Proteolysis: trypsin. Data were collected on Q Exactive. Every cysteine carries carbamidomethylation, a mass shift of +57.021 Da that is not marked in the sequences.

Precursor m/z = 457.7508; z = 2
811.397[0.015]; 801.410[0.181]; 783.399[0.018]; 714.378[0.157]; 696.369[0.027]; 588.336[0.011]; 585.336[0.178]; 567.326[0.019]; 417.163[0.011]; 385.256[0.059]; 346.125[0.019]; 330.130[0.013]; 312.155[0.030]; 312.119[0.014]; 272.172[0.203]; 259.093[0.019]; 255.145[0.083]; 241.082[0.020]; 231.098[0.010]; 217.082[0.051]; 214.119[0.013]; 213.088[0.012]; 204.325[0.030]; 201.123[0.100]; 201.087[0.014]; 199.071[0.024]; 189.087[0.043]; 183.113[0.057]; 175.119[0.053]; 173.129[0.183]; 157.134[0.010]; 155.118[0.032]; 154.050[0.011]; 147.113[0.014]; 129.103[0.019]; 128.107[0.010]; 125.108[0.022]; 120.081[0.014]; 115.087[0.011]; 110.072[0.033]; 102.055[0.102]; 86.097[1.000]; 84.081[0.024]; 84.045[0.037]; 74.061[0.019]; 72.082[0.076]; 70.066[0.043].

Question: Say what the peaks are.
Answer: y(1) +R (175.12), y(2) +P (272.17), y(3) +L (385.26), y(5) +EA (585.34), y(6) +E (714.38), y(7) +S (801.41), b(2) +LS (201.12), y(2)-NH3 (255.15), y(5)-H2O (567.33), y(6)-H2O (696.37), y(7)-H2O (783.40), b(2)-H2O (183.11), b(3)-H2O (312.16), a(2) (173.13), internal-SE-CO (189.09), internal-SE-H2O (199.07), internal-EA (201.09), internal-SE (217.08), internal-EE-CO (231.10), internal-EE-H2O (241.08), internal-EE (259.09), internal-EEA-H2O (312.12), internal-EEA (330.13), internal-SEE (346.13), internal-SEEA (417.16), imm(P) (70.07), imm(E-H2O) (84.05), imm(L/I) (86.10), imm(E) (102.06)

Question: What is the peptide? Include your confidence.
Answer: LSEEALPR (0.99)

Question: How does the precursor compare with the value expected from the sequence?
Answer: The error is +0.2 ppm, given a calculated m/z of 457.7507.

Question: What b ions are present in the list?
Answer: b2.

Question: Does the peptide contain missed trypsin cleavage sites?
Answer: No missed sites.